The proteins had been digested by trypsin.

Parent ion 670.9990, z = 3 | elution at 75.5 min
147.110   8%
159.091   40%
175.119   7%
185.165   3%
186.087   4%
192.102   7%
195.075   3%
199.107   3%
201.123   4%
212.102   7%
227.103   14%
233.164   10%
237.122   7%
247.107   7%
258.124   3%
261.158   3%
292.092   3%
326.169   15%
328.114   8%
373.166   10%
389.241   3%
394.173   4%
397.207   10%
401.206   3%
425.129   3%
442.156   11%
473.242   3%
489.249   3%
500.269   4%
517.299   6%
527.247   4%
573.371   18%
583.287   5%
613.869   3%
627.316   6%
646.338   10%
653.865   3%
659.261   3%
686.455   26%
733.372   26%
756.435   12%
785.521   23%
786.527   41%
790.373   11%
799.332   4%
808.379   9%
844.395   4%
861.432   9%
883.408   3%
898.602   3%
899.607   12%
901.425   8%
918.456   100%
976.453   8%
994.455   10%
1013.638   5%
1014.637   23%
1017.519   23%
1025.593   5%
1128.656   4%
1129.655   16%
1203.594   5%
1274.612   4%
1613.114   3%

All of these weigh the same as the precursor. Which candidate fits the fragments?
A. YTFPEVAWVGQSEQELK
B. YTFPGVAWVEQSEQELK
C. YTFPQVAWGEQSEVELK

Answer: A

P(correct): 99%
Peaks accounted for: y1 147.110, imm W 159.091, int. GQ 186.087, int. PE-28 199.107, int. PE 227.103, a2 237.122, b2-18 247.107, int. AW 258.124, int. PEV 326.169, y3 389.241, b3-18 394.173, int. PEVA 397.207, int. FPEV 473.242, y4-17 500.269, y4 517.299, int. PEVAW 583.287, y5 646.338, y6 733.372, b7-18 790.373, b7 808.379, y7-17 844.395, y7 861.432, y8-17 901.425, y8 918.456, b8-18 976.453, b8 994.455, y9 1017.519, y10 1203.594